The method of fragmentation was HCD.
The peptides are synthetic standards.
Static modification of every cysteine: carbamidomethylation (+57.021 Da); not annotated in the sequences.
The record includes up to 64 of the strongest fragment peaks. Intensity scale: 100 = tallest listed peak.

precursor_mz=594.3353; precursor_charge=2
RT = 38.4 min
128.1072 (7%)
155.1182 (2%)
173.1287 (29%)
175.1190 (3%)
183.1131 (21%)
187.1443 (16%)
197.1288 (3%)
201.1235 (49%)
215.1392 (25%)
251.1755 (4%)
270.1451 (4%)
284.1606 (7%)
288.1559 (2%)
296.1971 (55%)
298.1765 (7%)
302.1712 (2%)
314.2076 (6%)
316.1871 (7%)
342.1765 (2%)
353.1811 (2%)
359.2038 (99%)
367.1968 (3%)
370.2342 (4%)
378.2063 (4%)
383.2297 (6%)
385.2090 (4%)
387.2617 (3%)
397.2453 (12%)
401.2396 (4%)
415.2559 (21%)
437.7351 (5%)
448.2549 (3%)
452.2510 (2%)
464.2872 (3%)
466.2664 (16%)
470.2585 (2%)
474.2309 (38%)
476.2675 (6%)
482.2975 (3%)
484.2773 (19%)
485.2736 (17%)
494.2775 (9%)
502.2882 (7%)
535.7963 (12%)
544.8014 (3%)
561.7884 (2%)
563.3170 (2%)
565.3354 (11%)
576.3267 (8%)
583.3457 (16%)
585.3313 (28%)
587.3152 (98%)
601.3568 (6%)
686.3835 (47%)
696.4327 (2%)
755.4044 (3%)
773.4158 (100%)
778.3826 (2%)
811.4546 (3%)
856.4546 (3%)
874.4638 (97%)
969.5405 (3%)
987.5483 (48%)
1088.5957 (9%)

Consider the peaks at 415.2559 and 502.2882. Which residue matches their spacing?
Taking the difference yields 87.0323, in agreement with serine (S), residue mass 87.0320.

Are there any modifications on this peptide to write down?
No.

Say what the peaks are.
a2 at 173.1287, y1 at 175.1190, b2-H2O at 183.1131, int. TL-CO at 187.1443, int. TL-H2O at 197.1288, b2 at 201.1235, int. TL at 215.1392, int. TSV-H2O at 270.1451, int. LTS-H2O at 284.1606, int. TSV at 288.1559, b3-H2O at 296.1971, int. TLT-H2O at 298.1765, int. LTS at 302.1712, b3 at 314.2076, int. TLT at 316.1871, y3-NH3 at 342.1765, y3 at 359.2038, y7-H2O++ at 378.2063, a4 at 387.2617, b4-H2O at 397.2453, int. LTSV at 401.2396, b4 at 415.2559, y8++ at 437.7351, y4 at 474.2309, b5-H2O at 484.2773, y9-H2O++ at 485.2736, y9++ at 494.2775, b5 at 502.2882, y10-H2O++ at 535.7963, y10++ at 544.8014, b6-H2O at 583.3457, p-H2O++ at 585.3313, y5 at 587.3152, b6 at 601.3568, y6 at 686.3835, b7-H2O at 696.4327, y7-H2O at 755.4044, y7 at 773.4158, b8-H2O at 811.4546, y8-H2O at 856.4546, y8 at 874.4638, y9-H2O at 969.5405, y9 at 987.5483, y10 at 1088.5957

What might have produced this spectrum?
VTLTSVIDPSR - 0.99

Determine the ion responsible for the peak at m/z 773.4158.
m/z 773.4158 is assigned as y7, that is, the last 7 residues (SVIDPSR), charge 1+.

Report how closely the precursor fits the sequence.
Theory gives m/z 594.3352; the error is then +0.2 ppm.

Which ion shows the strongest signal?
What appears at m/z 773.4158 is y7, namely the last 7 residues (SVIDPSR), charge 1+.

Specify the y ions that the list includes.
y1, y3, y4, y5, y6, y7, y8, y9 and y10.